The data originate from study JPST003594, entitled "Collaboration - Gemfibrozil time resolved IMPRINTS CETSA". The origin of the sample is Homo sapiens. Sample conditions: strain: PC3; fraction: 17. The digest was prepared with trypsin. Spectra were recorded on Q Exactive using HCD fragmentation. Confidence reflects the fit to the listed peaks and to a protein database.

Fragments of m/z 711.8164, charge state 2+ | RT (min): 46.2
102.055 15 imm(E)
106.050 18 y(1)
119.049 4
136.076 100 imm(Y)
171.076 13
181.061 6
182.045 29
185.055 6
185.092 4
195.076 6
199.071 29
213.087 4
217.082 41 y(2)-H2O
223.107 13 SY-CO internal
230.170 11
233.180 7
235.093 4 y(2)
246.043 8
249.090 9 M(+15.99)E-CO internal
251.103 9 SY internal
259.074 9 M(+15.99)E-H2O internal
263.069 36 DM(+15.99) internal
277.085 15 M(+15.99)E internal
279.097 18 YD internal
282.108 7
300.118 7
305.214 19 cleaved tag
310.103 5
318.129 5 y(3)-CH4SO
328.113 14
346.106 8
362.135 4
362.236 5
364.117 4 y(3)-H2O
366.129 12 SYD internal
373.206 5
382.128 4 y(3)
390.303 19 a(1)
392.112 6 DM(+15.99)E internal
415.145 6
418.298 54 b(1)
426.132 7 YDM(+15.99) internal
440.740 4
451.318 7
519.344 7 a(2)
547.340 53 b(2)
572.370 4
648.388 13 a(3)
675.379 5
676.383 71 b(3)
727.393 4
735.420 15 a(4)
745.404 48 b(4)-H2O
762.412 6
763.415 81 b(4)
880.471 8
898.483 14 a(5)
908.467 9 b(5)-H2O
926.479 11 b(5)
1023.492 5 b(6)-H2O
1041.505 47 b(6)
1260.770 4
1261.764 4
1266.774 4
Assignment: (+304.21)-LEESYDM(+15.99)ES [0.99]
Modified residues: a TMTpro tag on the N-terminus and oxidation on M7 | Chemical formula: C53[13C]7H92N10[15N]2O25S | Monoisotopic mass: 1421.6193 Da | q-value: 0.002 | From protein: Serpin B6 (SERPINB6, P35237) | Position in protein: 276-284 | Species: Homo sapiens | Termini: one end was not made by the enzyme | Stretches of unproven order: none